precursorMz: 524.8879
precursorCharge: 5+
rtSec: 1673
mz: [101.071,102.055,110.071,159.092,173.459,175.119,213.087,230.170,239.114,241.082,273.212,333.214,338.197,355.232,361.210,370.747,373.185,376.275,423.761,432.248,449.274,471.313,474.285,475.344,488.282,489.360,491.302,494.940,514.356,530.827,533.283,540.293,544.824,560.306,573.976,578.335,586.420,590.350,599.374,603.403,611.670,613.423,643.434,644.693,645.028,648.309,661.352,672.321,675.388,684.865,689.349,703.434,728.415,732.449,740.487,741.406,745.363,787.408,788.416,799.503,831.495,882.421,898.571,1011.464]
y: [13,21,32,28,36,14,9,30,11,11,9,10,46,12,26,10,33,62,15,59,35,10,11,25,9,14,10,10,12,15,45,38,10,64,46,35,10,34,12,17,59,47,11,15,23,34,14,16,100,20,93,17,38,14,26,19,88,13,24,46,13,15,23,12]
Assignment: [TMT6plex]-MAQEVLTHLK[TMT6plex]EHPDAWTR
Est. probability: 99%
PTMs: a TMT 6/10/11-plex tag on the N-terminus and a TMT 6/10/11-plex tag on K10 | Calculated monoisotopic mass: 2619.3997 Da | Error: +1.3 ppm | Cleavages seen: 15 of 17 | From protein: Exportin-1 (XPO1, O14980) | Precursor neutral mass: 2619.403 Da
Fragment matches:
175.119  y1
533.283  y4
648.309  y5
745.363  y6
373.185  y6++
882.421  y7
1011.464  y8
684.865  y9++
741.406  y10++
540.293  y11+++
573.976  y12+++
611.670  y13+++
644.693  y14+++
361.210  b1
432.248  b2
560.306  b3
689.349  b4
788.416  b5
672.321  b4-NH3
333.214  a1
661.352  a4
213.087  PD internal
239.114  TH internal
101.071  imm. Q
102.055  imm. E
110.071  imm. H
159.092  imm. W
230.170  intact tag
645.028  y14+++ iso1

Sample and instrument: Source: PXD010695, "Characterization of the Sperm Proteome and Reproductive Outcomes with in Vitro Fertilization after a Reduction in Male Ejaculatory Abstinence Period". The sample derives from Homo sapiens. The sample: material: sperm from semen; clinical group: normal. Peptides were generated by digestion with trypsin. Mass spectrometer: Orbitrap Fusion. Fragmentation method: HCD.